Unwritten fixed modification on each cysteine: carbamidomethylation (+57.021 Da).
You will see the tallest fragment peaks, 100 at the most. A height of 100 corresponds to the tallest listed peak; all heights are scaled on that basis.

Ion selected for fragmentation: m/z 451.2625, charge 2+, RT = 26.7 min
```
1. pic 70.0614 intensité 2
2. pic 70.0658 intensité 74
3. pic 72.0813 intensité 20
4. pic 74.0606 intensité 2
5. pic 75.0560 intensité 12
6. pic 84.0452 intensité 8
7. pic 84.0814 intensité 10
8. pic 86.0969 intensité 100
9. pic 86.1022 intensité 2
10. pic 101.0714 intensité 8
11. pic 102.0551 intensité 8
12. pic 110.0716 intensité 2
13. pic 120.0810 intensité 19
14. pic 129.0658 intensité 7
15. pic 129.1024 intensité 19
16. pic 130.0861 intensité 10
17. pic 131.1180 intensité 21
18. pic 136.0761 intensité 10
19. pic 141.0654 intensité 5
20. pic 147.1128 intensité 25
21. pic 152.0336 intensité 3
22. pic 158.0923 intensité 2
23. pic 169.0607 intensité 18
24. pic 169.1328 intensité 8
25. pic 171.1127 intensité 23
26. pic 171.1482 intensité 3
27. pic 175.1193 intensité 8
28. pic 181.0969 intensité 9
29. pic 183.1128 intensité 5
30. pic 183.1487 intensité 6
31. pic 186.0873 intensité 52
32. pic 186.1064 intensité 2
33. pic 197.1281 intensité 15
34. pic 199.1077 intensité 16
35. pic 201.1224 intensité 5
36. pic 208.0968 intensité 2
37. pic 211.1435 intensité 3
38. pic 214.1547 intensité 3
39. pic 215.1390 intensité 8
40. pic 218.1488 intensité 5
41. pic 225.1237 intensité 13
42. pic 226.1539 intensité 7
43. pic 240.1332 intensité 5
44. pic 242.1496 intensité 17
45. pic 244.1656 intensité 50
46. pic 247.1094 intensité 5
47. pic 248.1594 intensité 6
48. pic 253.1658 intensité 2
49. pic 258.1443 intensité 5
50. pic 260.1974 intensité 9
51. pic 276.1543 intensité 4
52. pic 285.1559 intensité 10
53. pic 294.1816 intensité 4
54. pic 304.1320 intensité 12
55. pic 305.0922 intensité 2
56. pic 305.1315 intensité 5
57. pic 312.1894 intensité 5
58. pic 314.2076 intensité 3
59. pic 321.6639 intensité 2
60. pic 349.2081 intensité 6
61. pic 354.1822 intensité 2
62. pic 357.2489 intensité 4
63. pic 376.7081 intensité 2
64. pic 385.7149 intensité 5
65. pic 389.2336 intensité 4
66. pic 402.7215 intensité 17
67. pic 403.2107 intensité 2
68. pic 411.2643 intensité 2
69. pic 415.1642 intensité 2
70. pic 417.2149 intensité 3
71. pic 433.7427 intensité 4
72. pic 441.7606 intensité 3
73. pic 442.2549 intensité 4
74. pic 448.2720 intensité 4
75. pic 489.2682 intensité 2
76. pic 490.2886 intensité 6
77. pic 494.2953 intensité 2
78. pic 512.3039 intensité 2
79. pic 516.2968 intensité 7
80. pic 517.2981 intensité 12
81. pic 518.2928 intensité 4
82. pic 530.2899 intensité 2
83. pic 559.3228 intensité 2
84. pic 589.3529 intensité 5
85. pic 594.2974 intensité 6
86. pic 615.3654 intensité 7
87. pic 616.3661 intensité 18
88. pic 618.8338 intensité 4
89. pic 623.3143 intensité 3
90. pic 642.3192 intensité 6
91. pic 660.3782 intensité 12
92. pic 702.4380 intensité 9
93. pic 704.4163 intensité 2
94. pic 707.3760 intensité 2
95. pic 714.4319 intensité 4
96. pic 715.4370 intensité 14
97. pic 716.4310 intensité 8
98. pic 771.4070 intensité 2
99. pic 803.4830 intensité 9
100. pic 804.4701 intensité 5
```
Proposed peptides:
  LQTMAIPK, 95%
Mods: none | Mass error: +0.2 ppm | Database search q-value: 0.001 | From protein: Congested-like trachea protein (PSYICH_LOCUS4585, A0A9P0GB69) | Protein's organism: Psylliodes chrysocephalus | Order not shown by the fragments: L1-Q2, M4-A5
Peaks accounted for: {"86.0969": "immonium L/I", "70.0658": "immonium P", "244.1656": "y_2", "147.1128": "y_1", "129.1024": "y_1-H2O", "242.1496": "b_2", "225.1237": "b_2-NH3", "660.3782": "y_6", "304.1320": "internal-TMA", "130.0861": "y_1-NH3", "84.0814": "immonium K-NH3", "84.0452": "immonium Q-NH3", "101.0714": "immonium Q", "226.1539": "y_2-H2O", "385.7149": "y_7-H2O++", "442.2549": "precursor-H2O++", "357.2489": "y_3", "214.1547": "a_2", "417.2149": "internal-TMAI", "411.2643": "y_4-NH3", "771.4070": "y_7-NH3", "74.0606": "immonium T", "559.3228": "y_5"}

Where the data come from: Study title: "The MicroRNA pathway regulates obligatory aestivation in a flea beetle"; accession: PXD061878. The sample under study is from Psylliodes chrysocephalus. Conditions of this sample: material: whole body, adult females (pool of 4). enzyme=trypsin. Acquisition details: instrument Q Exactive, fragmentation HCD.